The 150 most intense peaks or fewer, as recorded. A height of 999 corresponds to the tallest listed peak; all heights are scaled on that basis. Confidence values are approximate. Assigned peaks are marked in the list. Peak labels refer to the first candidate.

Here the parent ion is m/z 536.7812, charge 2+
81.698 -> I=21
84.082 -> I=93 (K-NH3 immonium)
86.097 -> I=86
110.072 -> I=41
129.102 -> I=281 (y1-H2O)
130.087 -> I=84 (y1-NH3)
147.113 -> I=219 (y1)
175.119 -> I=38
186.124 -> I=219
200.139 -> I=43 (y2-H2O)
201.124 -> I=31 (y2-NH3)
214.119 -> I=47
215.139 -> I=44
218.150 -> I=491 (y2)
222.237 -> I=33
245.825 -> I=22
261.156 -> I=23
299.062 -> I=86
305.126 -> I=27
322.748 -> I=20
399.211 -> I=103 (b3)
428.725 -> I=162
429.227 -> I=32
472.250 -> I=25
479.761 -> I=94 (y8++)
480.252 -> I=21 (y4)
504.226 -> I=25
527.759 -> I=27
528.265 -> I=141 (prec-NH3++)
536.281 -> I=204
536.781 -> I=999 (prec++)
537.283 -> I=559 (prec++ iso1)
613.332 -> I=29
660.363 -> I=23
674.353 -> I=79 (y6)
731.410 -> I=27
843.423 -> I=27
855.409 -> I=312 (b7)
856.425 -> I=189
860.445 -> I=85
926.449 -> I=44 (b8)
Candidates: {"NQRPPFDAK": "near certain, 98%"}
Formula: C47H73N15O14
Error: +1.6 ppm
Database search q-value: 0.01
Precursor neutral mass: 1071.548 Da
Residues the ladder does not order: Q2-R3, F6-D7

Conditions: Sample organism: Psylliodes chrysocephalus. Sample conditions: material: whole body, adult females (pool of 4). The protease here was trypsin. The instrument was Q Exactive, and the fragmentation method was HCD.